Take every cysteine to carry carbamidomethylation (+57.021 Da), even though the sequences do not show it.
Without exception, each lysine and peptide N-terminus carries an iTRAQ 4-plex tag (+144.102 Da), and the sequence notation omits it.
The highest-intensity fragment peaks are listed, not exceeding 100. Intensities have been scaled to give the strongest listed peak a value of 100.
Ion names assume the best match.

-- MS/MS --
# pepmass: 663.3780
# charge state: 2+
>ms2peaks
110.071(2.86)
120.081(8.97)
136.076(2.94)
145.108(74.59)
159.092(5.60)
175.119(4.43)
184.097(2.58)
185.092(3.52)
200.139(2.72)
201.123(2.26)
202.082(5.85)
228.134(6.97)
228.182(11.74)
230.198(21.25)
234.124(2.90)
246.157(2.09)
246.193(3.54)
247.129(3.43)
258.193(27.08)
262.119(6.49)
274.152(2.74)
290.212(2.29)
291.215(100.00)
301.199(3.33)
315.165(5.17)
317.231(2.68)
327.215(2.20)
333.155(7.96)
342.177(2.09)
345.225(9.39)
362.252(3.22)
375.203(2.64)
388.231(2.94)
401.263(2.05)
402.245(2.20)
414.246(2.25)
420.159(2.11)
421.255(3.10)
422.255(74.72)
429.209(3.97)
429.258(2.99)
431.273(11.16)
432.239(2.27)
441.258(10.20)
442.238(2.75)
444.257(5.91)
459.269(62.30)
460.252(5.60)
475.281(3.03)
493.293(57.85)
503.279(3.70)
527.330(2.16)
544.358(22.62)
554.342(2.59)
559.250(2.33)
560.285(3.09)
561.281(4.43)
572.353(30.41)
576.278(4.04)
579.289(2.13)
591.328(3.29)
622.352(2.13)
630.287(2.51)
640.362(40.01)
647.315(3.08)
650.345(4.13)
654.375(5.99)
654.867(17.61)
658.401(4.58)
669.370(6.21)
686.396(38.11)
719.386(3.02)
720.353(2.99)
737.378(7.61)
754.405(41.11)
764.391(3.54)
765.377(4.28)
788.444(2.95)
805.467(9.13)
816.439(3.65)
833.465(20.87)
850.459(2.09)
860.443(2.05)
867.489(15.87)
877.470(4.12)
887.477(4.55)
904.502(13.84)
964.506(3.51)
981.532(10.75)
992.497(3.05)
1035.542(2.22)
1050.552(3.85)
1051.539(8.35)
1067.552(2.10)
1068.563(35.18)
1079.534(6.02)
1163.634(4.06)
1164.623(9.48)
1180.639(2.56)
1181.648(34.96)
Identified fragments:
291.22: y1
422.26: y2
493.29: y3
640.36: y4
754.41: y5
867.49: y6
981.53: y7
1068.56: y8
258.19: b1
345.23: b2
459.27: b3
572.35: b4
686.40: b5
833.47: b6
904.50: b7
1035.54: b8
475.28: y3-H2O
622.35: y4-H2O
737.38: y5-NH3
850.46: y6-NH3
964.51: y7-NH3
1050.55: y8-H2O
1051.54: y8-NH3
327.22: b2-H2O
441.26: b3-H2O
442.24: b3-NH3
554.34: b4-H2O
669.37: b5-NH3
816.44: b6-NH3
887.48: b7-NH3
230.20: a1
317.23: a2
431.27: a3
544.36: a4
658.40: a5
805.47: a6
654.38: precursor-H2O²⁺
654.87: precursor-NH3²⁺
200.14: internal-NL-CO
202.08: internal-SN
228.13: internal-NL
234.12: internal-NF-CO
262.12: internal-NF
315.17: internal-SNL
333.16: internal-NFA
342.18: internal-NLN
375.20: internal-LNF
429.21: internal-SNLN
120.08: Imm-F
145.11: whole tag
ID: LSNLNFAMK (firm)
Mods: only the fixed ones
Monoisotopic mass: 1324.7417 Da
Error: -0.2 ppm
Matched intensity: 81%
Cleavages seen: 8 of 8
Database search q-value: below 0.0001

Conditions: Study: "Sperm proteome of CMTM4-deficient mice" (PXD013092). The sample under study is from Mus musculus. Sample conditions: material: sperm; itraq mix: Cmtm4 knockout and wild type. Enzymatic digestion was performed using trypsin. Tandem mass spectra were obtained on Q Exactive.